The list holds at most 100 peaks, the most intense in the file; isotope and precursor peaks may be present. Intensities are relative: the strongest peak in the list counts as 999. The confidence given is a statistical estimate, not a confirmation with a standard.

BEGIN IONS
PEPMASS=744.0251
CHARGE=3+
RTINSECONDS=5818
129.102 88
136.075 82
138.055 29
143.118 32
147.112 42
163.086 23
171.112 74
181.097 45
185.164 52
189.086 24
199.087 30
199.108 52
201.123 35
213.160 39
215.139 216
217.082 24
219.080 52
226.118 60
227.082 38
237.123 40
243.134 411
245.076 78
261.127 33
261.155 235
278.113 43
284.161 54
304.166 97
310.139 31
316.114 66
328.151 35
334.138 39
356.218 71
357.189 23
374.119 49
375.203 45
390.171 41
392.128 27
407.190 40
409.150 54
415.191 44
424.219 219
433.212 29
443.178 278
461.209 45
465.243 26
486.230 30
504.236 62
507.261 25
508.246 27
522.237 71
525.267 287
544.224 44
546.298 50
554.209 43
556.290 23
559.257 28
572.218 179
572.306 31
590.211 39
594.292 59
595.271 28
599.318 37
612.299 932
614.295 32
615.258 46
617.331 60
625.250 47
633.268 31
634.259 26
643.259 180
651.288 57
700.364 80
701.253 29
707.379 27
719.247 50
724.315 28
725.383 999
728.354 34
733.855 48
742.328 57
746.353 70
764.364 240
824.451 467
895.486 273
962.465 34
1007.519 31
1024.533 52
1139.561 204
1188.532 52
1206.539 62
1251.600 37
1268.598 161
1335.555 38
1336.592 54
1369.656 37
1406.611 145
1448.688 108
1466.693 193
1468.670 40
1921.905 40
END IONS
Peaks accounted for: 129.102 y1-H2O, 136.075 imm. Y, 143.118 internal AV-CO, 147.112 y1, 171.112 internal AV, 181.097 internal PT-H2O, 185.164 internal VI-CO, 189.086 internal ST, 199.108 internal PT, 201.123 internal IS, 213.160 internal VI, 215.139 a2, 217.082 internal ED-CO, 219.080 internal AM[+15.9949], 243.134 b2, 245.076 internal ED, 261.155 y2, 278.113 internal YN, 304.166 internal LW[+3.9949], 310.139 internal PTE-H2O, 316.114 internal DEA, 328.151 internal PTE, 356.218 b3, 374.119 internal EDE, 375.203 internal LW[+3.9949]A, 407.190 y3-NH3, 424.219 y3, 433.212 internal ELW[+3.9949], 443.178 internal PTED, 507.261 y4-H2O, 508.246 y4-NH3, 522.237 internal LW[+3.9949]AM[+15.9949], 525.267 y4, 546.298 b4, 572.218 internal PTEDE, 594.292 y5-H2O, 595.271 y5-NH3, 599.318 b5-H2O, 612.299 y5, 617.331 b5, 643.259 internal PTEDEA, 700.364 b6-CH4SO, 707.379 y6-H2O, 725.383 y6, 733.855 y13++, 746.353 b6-H2O, 764.364 b6, 824.451 y7, 895.486 y8, 962.465 b8, 1024.533 y9, 1139.561 y10, 1188.532 b10-H2O, 1206.539 b10, 1268.598 y11, 1369.656 y12, 1406.611 b12, 1448.688 y13-H2O, 1466.693 y13
Putative peptide: LELW[+3.9949]AM[+15.9949]PTEDEAVISTYNK
Assignment confidence: 90%
Error: +1.1 ppm
Matched intensity: 83%
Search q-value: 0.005
Organism: Staphylococcus aureus
Residues whose order the peaks leave open: L1-E2

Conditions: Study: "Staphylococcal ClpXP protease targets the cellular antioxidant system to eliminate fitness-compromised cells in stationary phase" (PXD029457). Source species: Staphylococcus aureus. The proteins had been digested by trypsin. Instrument of acquisition: Orbitrap Fusion Lumos.